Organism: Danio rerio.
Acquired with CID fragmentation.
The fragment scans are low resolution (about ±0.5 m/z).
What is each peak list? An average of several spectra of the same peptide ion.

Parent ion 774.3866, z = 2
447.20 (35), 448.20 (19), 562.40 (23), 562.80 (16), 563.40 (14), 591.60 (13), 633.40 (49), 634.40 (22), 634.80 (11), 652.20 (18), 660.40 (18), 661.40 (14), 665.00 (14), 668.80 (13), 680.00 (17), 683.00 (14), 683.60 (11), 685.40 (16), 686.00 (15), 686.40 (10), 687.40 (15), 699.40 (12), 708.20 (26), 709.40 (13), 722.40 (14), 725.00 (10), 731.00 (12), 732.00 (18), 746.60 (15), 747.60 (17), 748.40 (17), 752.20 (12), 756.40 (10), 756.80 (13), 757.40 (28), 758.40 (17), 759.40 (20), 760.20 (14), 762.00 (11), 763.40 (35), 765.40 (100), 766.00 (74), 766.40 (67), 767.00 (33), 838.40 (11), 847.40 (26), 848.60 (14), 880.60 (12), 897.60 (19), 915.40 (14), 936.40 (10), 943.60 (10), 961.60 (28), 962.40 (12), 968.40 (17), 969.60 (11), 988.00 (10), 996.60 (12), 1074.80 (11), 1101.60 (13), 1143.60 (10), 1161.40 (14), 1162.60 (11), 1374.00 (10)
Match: DISASLNTLADSNAR
Chance of being right: 0.99
Alternatives: none close
Mods: none; Formula: C62H106N20O26; Calculated monoisotopic mass: 1546.7587 Da; Order not shown by the fragments: D1-I2, S3-S5, S12-R15
Peaks accounted for: 447.20 [y4] | 562.40 [y5] | 633.40 [y6] | 634.40 [y6 isotope] | 660.40 [y13(2+)] | 746.60 [y7] | 765.40 [prec-H2O(2+)] | 847.40 [y8] | 848.60 [y8 isotope] | 897.60 [b9-H2O] | 915.40 [b9] | 961.60 [y9] | 962.40 [y9 isotope] | 1074.80 [y10] | 1101.60 [b11]